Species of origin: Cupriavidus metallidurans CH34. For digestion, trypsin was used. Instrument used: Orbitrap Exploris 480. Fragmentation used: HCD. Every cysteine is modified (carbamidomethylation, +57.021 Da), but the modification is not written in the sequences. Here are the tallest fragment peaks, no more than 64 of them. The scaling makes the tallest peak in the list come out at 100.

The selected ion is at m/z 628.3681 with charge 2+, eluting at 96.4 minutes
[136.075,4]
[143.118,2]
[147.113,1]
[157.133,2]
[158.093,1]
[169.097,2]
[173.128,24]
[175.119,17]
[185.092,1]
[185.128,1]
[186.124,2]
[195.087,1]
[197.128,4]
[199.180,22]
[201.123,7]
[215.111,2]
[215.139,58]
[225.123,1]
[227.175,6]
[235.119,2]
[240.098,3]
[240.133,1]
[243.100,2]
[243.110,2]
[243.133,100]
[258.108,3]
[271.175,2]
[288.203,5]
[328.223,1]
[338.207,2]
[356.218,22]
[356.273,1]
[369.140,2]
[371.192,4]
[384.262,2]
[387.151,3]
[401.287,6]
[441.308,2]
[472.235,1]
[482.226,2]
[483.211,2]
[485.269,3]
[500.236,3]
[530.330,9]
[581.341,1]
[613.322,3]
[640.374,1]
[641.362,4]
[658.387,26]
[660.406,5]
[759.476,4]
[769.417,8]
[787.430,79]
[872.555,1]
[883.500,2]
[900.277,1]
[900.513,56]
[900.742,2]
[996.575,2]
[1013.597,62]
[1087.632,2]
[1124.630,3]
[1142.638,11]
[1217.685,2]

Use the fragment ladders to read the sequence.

The precursor is at m/z 628.3681, its charge is 2+, and its neutral mass is 1254.722 Da.

y ladder, read from the C-terminal end, beginning with water plus a proton (19.018):
y1 175.119: +156.101 = R
y2 288.203: +113.084 = L/I
y3 401.287: +113.084 = L/I
y4 530.330: +129.043 = E
y5 658.387: +128.057 = Q
y6 787.430: +129.043 = E
y7 900.513: +113.083 = L/I
y8 1013.597: +113.084 = L/I
y9 1142.638: +129.041 = E
Delta (MH+ - last y): 113.09 = L/I

We read the b series from the N-terminus, starting from a proton (1.007):
b2 243.133: +242.126 = a gap consistent with E + L/I, or K + N
b3 356.218: +113.085 = L/I

The matched peptide is LELIEQEIIR, calculated mass 1254.718 Da. The ladders do not distinguish L from I.

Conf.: 99%
Peaks accounted for:
b2	243.133
y6	787.430
y8	1013.597
a2	215.139
y7	900.513
y5	658.387
LI-CO internal	199.180
b3	356.218
y1	175.119
y9	1142.638
y4	530.330
y6-H2O	769.417
y3	401.287
LI internal	227.175
y2	288.203
y5-NH3	641.362
IEQ internal	371.192
IEQE internal	500.236
y9-H2O	1124.630
EQE internal	387.151
EQ-H2O internal	240.098
EQ internal	258.108
b3-H2O	338.207
y2-NH3	271.175
y8-NH3	996.575
y3-NH3	384.262
EQE-H2O internal	369.140
b2-H2O	225.123
y5-H2O	640.374
a3	328.223
y1-NH3	158.093